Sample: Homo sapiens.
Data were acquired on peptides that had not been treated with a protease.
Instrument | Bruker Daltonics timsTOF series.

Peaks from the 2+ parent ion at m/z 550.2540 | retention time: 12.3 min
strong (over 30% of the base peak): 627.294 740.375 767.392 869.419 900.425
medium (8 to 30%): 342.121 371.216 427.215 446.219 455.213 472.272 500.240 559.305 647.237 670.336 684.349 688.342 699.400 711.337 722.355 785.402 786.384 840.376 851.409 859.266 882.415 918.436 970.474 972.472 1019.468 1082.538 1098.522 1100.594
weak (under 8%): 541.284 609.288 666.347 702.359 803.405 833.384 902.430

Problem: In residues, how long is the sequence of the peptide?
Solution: The peptide is 9 residues long.

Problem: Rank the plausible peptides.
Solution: ETELKTTDY (confidence 99%)

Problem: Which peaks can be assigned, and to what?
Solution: 342.12 [b3-H2O], 446.22 [int. KTTD], 455.21 [b4-H2O], 472.27 [int. TELK], 609.29 [y5-H2O], 627.29 [y5], 684.35 [b6-H2O], 702.36 [b6], 722.36 [y6-H2O], 740.38 [y6], 785.40 [b7-H2O], 786.38 [b7-NH3], 803.41 [b7], 851.41 [y7-H2O], 869.42 [y7], 900.43 [b8-H2O], 918.44 [b8], 970.47 [y8]

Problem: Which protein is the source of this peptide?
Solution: Versican core protein (VCAN, P13611), residues 2147 to 2155.

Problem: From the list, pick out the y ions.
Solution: y5, y6, y7 and y8.

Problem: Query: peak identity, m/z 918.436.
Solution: The ion b8 accounts for m/z 918.436: the first 8 residues (ETELKTTD), charge 1+.